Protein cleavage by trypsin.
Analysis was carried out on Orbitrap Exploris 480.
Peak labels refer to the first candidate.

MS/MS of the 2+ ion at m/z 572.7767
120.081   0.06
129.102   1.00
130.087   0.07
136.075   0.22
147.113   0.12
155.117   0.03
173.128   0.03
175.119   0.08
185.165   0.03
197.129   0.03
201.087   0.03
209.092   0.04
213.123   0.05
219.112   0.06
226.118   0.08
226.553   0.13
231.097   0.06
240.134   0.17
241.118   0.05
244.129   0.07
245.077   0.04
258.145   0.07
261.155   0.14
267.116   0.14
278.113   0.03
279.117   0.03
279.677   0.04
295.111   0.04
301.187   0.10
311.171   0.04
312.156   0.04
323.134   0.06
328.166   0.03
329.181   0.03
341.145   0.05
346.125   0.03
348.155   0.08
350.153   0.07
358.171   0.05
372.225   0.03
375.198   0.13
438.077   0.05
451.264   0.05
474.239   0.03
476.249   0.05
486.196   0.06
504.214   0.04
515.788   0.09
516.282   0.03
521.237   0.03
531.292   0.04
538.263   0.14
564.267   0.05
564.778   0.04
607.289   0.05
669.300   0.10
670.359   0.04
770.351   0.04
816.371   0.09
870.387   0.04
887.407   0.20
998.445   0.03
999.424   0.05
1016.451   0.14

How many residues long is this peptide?
It contains 9 residues.

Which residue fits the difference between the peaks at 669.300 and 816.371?
The gap amounts to 147.071; the matching residue is phenylalanine (F) at residue mass 147.068.

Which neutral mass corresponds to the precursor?
Result 1143.539 Da; calc: (m/z − 1.00728) × 2.

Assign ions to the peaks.
- 147.113: y1
- 261.155: y2
- 375.198: y3
- 538.263: y4
- 669.300: y5
- 816.371: y6
- 887.407: y7
- 1016.451: y8
- 258.145: b2
- 329.181: b3
- 476.249: b4
- 607.289: b5
- 770.351: b6
- 998.445: b8
- 129.102: y1-H2O
- 130.087: y1-NH3
- 244.129: y2-NH3
- 358.171: y3-NH3
- 521.237: y4-NH3
- 870.387: y7-NH3
- 999.424: y8-NH3
- 240.134: b2-H2O
- 241.118: b2-NH3
- 311.171: b3-H2O
- 312.156: b3-NH3
- 301.187: a3
- 564.267: prec-NH3^2+
- 201.087: int. EA
- 219.112: int. AF
- 267.116: int. MY-CO
- 278.113: int. YN
- 279.117: int. FM
- 295.111: int. MY
- 348.155: int. EAF
- 350.153: int. AFM
- 120.081: imm(F)
- 136.075: imm(Y)

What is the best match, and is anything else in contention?
KEAFMYNNK (confident, 99%)

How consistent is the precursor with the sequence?
The computed m/z is 572.7764; the error is therefore +0.5 ppm.

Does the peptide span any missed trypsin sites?
Number missed: 1, directly after K1.

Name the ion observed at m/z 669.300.
m/z 669.300 is identified as y5, representing the last 5 residues (MYNNK), charge 1+.

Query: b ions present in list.
b2, b3, b4, b5, b6 and b8.